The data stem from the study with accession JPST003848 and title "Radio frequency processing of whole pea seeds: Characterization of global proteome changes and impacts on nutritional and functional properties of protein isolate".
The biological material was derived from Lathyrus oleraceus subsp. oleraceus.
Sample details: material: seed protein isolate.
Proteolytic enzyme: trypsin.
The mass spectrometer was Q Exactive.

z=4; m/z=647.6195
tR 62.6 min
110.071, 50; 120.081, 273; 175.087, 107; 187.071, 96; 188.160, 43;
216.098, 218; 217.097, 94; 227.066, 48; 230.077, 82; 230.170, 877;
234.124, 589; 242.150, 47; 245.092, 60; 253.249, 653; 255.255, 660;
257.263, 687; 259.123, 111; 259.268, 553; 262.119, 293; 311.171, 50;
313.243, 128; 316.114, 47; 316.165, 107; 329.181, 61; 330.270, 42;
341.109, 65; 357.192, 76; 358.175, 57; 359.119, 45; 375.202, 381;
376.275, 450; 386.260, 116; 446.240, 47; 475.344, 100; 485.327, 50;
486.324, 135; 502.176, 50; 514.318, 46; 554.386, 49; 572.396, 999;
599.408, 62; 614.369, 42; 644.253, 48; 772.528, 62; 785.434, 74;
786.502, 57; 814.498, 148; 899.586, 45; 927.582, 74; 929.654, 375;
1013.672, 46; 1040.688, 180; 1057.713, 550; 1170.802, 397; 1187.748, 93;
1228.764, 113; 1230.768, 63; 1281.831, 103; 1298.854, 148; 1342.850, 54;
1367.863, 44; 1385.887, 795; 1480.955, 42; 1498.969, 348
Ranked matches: {"NFLAGEEDNVISQIQK[TMT6plex]PVK[TMT6plex]": 0.99}
PTMs: a TMT 6/10/11-plex tag on K16 and a TMT 6/10/11-plex tag on K19
Error: +2.5 ppm
Matched intensity: 64%
Cleavages seen: 12 of 18
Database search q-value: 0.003
Residues the ladder does not order: N1-F2, G5-V10
Assigned peaks: [(572.396, "y3"), (230.170, "cleaved tag"), (1385.887, "y8"), (234.124, "a2"), (1057.713, "y5"), (376.275, "y1"), (1170.802, "y6"), (375.202, "b3"), (929.654, "y4"), (1498.969, "y9"), (262.119, "b2"), (120.081, "imm(F)"), (216.098, "internal SQ"), (1040.688, "y5-NH3"), (1298.854, "y7"), (486.324, "internal QK[TMT6plex]"), (1281.831, "y7-NH3"), (475.344, "y2"), (187.071, "internal GE"), (230.077, "internal DN"), (357.192, "b3-H2O"), (341.109, "internal EDN-H2O"), (599.408, "internal IQK[TMT6plex]"), (329.181, "internal ISQ"), (245.092, "b2-NH3"), (358.175, "b3-NH3"), (311.171, "internal ISQ-H2O"), (554.386, "y3-H2O"), (316.114, "internal GEE"), (446.240, "b4"), (242.150, "internal QI"), (359.119, "internal EDN"), (1480.955, "y9-H2O")]